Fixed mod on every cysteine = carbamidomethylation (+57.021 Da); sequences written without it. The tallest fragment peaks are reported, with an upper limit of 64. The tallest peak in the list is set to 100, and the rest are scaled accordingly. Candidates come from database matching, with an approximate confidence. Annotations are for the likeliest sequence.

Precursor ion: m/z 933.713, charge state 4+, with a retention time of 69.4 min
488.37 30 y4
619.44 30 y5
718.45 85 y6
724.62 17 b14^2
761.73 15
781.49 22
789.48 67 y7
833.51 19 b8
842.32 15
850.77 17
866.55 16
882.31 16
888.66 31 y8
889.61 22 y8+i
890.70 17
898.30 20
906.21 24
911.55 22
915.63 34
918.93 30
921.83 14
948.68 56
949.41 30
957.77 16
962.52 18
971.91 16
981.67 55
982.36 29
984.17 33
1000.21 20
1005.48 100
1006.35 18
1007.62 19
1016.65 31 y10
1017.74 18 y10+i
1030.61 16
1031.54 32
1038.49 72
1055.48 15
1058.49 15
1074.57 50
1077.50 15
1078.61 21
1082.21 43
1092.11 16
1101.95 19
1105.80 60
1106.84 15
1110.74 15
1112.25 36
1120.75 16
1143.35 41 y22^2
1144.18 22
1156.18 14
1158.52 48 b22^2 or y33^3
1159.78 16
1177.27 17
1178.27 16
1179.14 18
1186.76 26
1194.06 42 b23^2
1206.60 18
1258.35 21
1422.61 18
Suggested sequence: GMAEMQKGGVIMDVIN[Deamidated]AEQAKIAEEAGAVAVMALER
Assignment confidence: 0.30
Could also be: GMAEMQ[Deamidated]KGGVIMDVINAEQAKIAEEAGAVAVMALER (prob. 0.25); GMAEMQKGGVIMDVINAEQ[Deamidated]AKIAEEAGAVAVMALER (prob. 0.20)
Positional isomers that this scan does not fully resolve.

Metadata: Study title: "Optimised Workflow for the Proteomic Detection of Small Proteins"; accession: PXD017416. The origin of the sample is Bacillus subtilis subsp. subtilis str. 168. Sample conditions: strain: 168 trp+; material: cells (intracellular proteins); extract: Arg-C digest; method: LTQ Orbitrap Elite, CID. Method used for fragmentation: CID. Fragments were measured at unit resolution, so match them within 0.5 m/z.